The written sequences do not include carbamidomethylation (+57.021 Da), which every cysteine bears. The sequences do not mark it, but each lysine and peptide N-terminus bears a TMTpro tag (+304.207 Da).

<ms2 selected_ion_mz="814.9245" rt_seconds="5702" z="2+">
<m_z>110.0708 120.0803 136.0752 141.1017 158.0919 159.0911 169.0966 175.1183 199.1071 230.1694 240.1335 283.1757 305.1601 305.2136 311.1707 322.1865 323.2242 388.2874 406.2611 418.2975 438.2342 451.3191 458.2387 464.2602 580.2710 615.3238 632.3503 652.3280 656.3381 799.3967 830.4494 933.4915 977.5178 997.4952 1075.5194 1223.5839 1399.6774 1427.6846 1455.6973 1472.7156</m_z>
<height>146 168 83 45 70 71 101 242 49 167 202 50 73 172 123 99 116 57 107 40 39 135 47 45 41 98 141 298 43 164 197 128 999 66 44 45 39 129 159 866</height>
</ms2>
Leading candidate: TMDFPTPAAAFR
Est. probability: 99%
Mods: only the fixed ones
Chemical formula: C68[13C]7H114N16[15N]2O20S
Monoisotopic mass: 1627.8353 Da
Error: -0.5 ppm
Matched intensity: 62%
Cleavages seen: 7 of 11
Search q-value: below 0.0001
From protein: NFU1 iron-sulfur cluster scaffold homolog, mitochondrial (Nfu1, Q9QZ23)
Position in protein: 83-94
Protein's organism: Mus musculus
Fragment annotation: 175.1183 [y1] | 322.1865 [y2] | 464.2602 [y4] | 632.3503 [y6] | 830.4494 [y8] | 977.5178 [y9] | 1223.5839 [y11] | 406.2611 [b1] | 652.3280 [b3] | 799.3967 [b4] | 997.4952 [b6] | 158.0919 [y1-NH3] | 305.1601 [y2-NH3] | 615.3238 [y6-NH3] | 1075.5194 [y10-NH3] | 141.1017 [PA-CO internal] | 169.0966 [PA internal] | 199.1071 [PT internal] | 240.1335 [PAA internal] | 311.1707 [PAAA internal] | 438.2342 [PTPAA internal] | 458.2387 [PAAAF internal] | 120.0803 [F immonium] | 305.2136 [cleaved tag]

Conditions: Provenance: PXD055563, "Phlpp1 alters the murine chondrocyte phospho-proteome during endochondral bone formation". The sample analysed here came from Mus musculus. Conditions of this sample: material: chondrocytes; extract: total protein (unenriched); fraction: 09. The digest was prepared with trypsin. The mass spectrometer was Orbitrap Fusion Lumos.